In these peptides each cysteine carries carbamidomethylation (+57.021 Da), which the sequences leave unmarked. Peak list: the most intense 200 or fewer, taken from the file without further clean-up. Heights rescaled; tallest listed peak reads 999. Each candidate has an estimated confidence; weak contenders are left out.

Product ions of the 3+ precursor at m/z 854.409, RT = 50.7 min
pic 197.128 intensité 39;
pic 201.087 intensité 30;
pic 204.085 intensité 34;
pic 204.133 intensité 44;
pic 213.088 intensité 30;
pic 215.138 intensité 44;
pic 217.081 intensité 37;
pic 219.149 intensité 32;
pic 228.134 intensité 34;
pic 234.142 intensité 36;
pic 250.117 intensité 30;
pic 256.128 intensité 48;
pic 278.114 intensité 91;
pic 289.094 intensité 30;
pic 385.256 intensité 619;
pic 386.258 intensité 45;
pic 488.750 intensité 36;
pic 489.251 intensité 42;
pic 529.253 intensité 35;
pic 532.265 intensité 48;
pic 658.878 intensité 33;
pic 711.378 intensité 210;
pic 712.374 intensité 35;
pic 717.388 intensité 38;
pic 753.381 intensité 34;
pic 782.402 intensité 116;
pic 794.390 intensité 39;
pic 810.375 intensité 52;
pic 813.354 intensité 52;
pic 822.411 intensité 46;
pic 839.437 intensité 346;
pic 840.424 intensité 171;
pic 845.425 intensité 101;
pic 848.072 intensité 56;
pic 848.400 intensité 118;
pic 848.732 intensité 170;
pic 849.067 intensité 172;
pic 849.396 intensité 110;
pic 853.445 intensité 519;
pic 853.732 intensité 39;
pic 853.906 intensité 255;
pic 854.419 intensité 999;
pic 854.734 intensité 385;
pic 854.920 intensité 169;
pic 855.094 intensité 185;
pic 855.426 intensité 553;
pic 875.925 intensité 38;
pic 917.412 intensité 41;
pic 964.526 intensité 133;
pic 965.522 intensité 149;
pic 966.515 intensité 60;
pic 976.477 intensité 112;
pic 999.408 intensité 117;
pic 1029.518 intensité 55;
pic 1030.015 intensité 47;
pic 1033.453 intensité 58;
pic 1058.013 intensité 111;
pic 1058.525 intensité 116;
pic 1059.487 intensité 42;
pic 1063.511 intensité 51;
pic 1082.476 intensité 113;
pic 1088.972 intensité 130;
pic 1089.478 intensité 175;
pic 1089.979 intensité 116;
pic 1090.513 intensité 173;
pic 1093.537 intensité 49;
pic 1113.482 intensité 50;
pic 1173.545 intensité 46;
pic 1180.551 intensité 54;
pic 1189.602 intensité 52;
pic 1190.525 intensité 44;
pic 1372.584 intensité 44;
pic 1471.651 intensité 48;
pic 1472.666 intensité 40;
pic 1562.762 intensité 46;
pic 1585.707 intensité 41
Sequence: GCASAGPHFNPYLVNHGAPNDPLR - 99%
Elemental formula: C112H165N35O33S | Calculated monoisotopic mass: 2560.2030 Da | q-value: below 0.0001 | Observed mass: 2560.205 Da
Peak assignments: [(385.256, "y3"), (711.378, "y6"), (782.402, "y7"), (839.437, "y8"), (976.477, "y9"), (488.750, "y9^2"), (1090.513, "y10"), (1189.602, "y11"), (1562.762, "y14"), (1029.518, "y18^2"), (1058.013, "y19^2"), (1093.537, "y20^2"), (289.094, "b3"), (999.408, "b10"), (1372.584, "b13"), (1471.651, "b14"), (1585.707, "b15"), (1088.972, "b21^2"), (822.411, "y8-NH3"), (917.412, "b18-NH3^2"), (848.400, "precursor-H2O^3"), (386.258, "y3 M+1"), (489.251, "y9^2 M+1"), (848.732, "precursor-H2O^3 M+1"), (849.067, "precursor-H2O^3 M+2"), (849.396, "precursor-H2O^3 M+3"), (1030.015, "y18^2 M+1"), (1089.478, "b21^2 M+1"), (1089.979, "b21^2 M+2"), (1472.666, "b14 M+1")]

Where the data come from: The origin of the sample is Nasonia vitripennis. For digestion, trypsin was used. Analysis was carried out on Q Exactive HF.